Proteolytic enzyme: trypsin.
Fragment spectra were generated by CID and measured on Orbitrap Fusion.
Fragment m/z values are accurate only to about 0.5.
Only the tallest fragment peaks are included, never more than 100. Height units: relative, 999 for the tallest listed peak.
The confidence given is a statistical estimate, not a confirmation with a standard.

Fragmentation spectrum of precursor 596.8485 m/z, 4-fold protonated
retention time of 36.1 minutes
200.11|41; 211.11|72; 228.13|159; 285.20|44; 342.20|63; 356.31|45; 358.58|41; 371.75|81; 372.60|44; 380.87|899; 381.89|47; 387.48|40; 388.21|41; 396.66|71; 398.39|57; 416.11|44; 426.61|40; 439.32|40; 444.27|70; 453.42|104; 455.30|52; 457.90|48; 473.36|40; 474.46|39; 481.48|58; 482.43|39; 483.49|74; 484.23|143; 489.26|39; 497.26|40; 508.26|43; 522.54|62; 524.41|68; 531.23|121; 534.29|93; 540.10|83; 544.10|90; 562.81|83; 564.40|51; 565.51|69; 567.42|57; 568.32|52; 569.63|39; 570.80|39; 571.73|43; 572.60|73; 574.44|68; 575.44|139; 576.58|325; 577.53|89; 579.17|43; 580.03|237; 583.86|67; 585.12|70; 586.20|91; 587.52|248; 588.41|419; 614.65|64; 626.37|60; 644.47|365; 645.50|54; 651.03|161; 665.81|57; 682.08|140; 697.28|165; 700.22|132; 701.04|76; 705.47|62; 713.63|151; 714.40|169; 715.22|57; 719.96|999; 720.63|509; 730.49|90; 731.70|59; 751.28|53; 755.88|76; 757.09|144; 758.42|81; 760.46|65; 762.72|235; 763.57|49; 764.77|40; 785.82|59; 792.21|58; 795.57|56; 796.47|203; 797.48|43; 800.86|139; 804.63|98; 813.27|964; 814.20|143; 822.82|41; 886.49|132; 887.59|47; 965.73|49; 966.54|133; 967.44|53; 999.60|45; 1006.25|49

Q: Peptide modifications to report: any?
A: No modification to report.

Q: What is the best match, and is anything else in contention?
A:
* VQNLSDKPLTLKTADGKTEVVK	99%

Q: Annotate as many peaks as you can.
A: a2 200.11; b2 or y2-H2O 228.13; b3 342.20; y7^2 380.87; b4 455.30; y15^3 534.29; y5 575.44; y11^2 588.41; y18^3 or y12^2 644.47; y19^3 682.08; b13^2 or y20^3 719.96; y7 760.46; y21^3 762.72; y15^2 800.86; b15^2 813.27